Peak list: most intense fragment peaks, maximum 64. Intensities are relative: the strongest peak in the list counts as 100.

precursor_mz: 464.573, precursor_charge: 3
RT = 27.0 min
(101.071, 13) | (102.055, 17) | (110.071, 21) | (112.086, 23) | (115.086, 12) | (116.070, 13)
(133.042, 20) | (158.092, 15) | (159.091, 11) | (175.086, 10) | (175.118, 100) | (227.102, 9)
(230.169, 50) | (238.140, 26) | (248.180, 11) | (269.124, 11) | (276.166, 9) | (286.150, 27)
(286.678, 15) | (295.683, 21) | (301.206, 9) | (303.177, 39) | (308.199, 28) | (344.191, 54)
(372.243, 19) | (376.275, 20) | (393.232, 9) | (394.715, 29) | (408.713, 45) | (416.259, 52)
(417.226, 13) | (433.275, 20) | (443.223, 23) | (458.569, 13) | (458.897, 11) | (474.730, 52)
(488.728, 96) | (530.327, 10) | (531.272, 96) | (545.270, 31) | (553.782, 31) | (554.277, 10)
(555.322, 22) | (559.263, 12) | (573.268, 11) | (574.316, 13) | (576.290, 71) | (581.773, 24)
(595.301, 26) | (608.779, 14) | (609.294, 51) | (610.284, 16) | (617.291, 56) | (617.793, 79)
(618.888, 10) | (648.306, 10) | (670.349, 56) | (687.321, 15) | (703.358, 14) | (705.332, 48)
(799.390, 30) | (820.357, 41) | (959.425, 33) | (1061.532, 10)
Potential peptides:
* (tmt)-WRDEC(cam)LQR (very high, 99%)
Molecular formula: C56[13C]4H95N18[15N]O17S | Calculated mass: 1390.6979 Da | Intensity explained: 56% | Backbone bonds with an ion: 6 of 7 | Source protein: L-gulonate 3-dehydrogenase (CRYL1, A0ABI7YSW0) | Species: Felis catus | Measured neutral mass: 1390.697 Da | Residues the ladder does not order: W1-R2
Peak labels: 175.118: y1; 303.177: y2; 416.259: y3; 576.290: y4; 705.332: y5; 820.357: y6; 286.678: b2 2+; 344.191: b3 2+; 408.713: b4 2+; 488.728: b5 2+; 545.270: b6 2+; 609.294: b7 2+; 158.092: y1-NH3; 286.150: y2-NH3; 559.263: y4-NH3; 687.321: y5-H2O; 555.322: b2-NH3; 670.349: b3-NH3; 799.390: b4-NH3; 959.425: b5-NH3; 458.569: p-H2O 3+; 458.897: p-NH3 3+; 101.071: Imm-Q; 102.055: Imm-E; 112.086: Imm-R-NH3; 133.042: Imm-C(cam); 159.091: Imm-W; 230.169: tag ion

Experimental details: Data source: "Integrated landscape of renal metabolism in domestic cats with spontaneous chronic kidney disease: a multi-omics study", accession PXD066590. Species: Felis catus. The sample: material: kidney cortex. Digestion of the proteins employed trypsin. The instrument used was Orbitrap Fusion Lumos.